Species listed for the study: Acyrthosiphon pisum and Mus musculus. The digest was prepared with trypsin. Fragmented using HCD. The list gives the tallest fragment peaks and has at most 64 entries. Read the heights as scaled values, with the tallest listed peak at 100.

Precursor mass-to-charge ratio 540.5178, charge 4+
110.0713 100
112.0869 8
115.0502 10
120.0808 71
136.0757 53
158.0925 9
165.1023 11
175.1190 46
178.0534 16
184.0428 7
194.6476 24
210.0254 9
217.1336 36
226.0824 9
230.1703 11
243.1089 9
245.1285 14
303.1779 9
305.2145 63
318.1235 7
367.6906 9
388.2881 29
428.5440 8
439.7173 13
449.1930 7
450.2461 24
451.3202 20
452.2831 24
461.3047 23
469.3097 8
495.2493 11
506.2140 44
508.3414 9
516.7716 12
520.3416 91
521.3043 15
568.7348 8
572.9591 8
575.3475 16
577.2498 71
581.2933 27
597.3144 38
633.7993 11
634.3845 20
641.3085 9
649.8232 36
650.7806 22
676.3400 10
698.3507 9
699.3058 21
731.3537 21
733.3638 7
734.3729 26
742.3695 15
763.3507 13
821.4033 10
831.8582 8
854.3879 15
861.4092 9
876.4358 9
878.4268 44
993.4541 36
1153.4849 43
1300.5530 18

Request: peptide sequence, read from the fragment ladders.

Converting the precursor at m/z 540.5178 (4+) to neutral mass gives 2158.042 Da.

y series, reading in from the C-terminus, initial value water plus a proton (19.018):
y1 175.1190: +156.1012 = R
y2 303.1779: +128.0589 = Q
y3 450.2461: +147.0682 = F
y4 597.3144: +147.0683 = F
y5 734.3729: +137.0585 = H
y6 821.4033: +87.0304 = S
y7 878.4268: +57.0235 = G
y8 993.4541: +115.0273 = D
y9 1153.4849: +160.0308 = C(+57.02)
y10 1300.5530: +147.0681 = F
Interval from the last y ion to the full peptide (MH+): 858.50 = residues left unassigned

b fragments, read from the N-terminus, starting with one proton (1.007):
b2 520.3416: +519.3343 = possibly K(+304.21) + S (order not shown)
b3 634.3845: +114.0429 = N

Given the precursor mass, the b ion at 634.3845 and the y ion at 1300.5530 break bonds that are 225.12 apart: possibly P + Q (order not shown)

That gives <519.3343>N<225.12>FC(+57.02)DGSHFFQR; these steps do not settle the rest.

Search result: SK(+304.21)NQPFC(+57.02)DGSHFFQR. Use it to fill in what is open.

The gap of 519.3343 is SK(+304.21), calculated 519.334.
The gap of 225.12 is QP, calculated 225.111.
The whole peptide comes to 2158.034 Da, against 2158.042 measured.

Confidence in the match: 99%
Matched peaks:
mz,ion
110.0713,imm H
112.0869,imm R-NH3
120.0808,imm F
158.0925,y1-NH3
175.1190,y1
217.1336,internal PF-CO
243.1089,internal NQ
245.1285,internal PF
303.1779,y2
305.2145,intact tag
367.6906,y5++
439.7173,y7++
450.2461,y3
520.3416,b2
568.7348,y9-NH3++
577.2498,y9++
597.3144,y4
634.3845,b3
641.3085,b8++
650.7806,y10++
699.3058,y11++
734.3729,y5
821.4033,y6
878.4268,y7
993.4541,y8
1153.4849,y9
1300.5530,y10